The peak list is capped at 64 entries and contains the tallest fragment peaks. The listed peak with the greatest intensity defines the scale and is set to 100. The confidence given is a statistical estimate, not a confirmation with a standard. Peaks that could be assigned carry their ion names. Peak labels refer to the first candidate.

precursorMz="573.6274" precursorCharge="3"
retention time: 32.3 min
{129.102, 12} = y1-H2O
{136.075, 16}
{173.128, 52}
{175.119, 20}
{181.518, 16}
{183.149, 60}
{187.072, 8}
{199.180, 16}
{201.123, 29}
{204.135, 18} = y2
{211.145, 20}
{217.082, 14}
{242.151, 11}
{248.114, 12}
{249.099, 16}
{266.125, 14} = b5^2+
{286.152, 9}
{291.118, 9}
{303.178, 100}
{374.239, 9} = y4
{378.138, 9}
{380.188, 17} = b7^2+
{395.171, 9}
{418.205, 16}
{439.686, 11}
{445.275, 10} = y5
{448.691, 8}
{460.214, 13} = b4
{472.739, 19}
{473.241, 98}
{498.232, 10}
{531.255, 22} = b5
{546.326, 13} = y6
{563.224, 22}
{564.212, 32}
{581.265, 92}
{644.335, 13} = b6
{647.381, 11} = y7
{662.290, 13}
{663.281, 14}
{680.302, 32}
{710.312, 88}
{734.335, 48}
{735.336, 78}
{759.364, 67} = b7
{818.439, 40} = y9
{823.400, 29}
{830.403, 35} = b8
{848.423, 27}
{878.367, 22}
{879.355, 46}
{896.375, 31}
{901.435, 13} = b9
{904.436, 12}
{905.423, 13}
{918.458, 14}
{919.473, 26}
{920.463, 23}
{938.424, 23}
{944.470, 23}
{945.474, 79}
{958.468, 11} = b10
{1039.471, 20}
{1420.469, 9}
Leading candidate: SRTDALDAAGNTTAAVGK
Match probability: 99%
PTMs: none; Precursor error: +0.5 ppm; Explained intensity: 18%; Backbone bonds with an ion: 12 of 17; From protein: H(+)-exporting diphosphatase (TGME49_248670, A0A125YR49); Taxon: Toxoplasma gondii; Residues whose order the peaks leave open: S1-D4, A15-V16, G17-K18

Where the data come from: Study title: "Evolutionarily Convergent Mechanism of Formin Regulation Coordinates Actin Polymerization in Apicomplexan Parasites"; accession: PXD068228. Species of origin: Toxoplasma gondii ME49. Experimental condition: strain: ME49; extract: in-gel tryptic digest. Proteolysis: trypsin. Acquired on Orbitrap Eclipse.